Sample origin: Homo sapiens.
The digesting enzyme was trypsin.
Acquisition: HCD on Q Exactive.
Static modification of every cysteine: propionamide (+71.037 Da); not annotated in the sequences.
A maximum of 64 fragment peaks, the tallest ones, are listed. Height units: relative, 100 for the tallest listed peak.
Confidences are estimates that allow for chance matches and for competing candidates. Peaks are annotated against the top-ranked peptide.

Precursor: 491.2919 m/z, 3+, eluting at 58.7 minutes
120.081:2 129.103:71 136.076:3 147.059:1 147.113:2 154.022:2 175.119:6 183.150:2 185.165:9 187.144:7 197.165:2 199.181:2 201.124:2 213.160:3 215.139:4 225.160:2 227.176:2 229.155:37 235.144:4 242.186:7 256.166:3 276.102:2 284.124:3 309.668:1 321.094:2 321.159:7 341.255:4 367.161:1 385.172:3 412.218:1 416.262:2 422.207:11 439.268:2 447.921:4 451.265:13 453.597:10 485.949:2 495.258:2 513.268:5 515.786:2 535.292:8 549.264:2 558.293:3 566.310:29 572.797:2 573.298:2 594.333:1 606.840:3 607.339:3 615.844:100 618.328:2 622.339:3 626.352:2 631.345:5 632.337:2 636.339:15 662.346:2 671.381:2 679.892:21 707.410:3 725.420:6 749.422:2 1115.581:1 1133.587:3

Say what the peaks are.
175.119  y1+
201.124  int. VT
225.160  b2-NH3+
242.186  b2+
341.255  b3+
416.262  y3+
451.265  y7++
453.597  y11+++
515.786  y8++
566.310  y9++
606.840  y10-H2O++
607.339  y10-H2O++ 13C
615.844  y10++
632.337  y5+
671.381  y11-NH3++
679.892  y11++

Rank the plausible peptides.
LKVTELRSELQR [99%]